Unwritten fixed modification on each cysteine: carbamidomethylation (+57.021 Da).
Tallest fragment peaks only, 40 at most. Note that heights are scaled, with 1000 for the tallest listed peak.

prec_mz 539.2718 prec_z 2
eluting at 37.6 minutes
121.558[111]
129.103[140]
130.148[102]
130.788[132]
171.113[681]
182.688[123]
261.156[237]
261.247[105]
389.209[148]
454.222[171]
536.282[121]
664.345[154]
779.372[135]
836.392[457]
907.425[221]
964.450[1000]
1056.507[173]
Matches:
1) LGAGDQFQNK (confidence 99%)
Modified residues: none; Calculated mass: 1076.5251 Da; Precursor error: +3.7 ppm; Intensity explained: 82%; Bonds covered: 8 of 9; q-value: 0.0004; Protein's organism: Hypsibius exemplaris; Measured neutral mass: 1076.529 Da; Order not shown by the fragments: N9-K10
Assigned peaks:
ion	m/z
y9+	964.45
b2+	171.11
y7+	836.39
y2+	261.16
y8+	907.43
y8++	454.22
y5+	664.35
y3+	389.21
y1-H2O+	129.10
y6+	779.37
y4+	536.28

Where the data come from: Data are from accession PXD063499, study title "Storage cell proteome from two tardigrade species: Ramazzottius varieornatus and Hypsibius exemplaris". The study covers Ramazzottius varieornatus and Hypsibius exemplaris. Sample conditions: material: storage cells; treatment: starved 48 h. Proteins were subjected to digestion with trypsin. These are HCD spectra acquired on Orbitrap Exploris 480.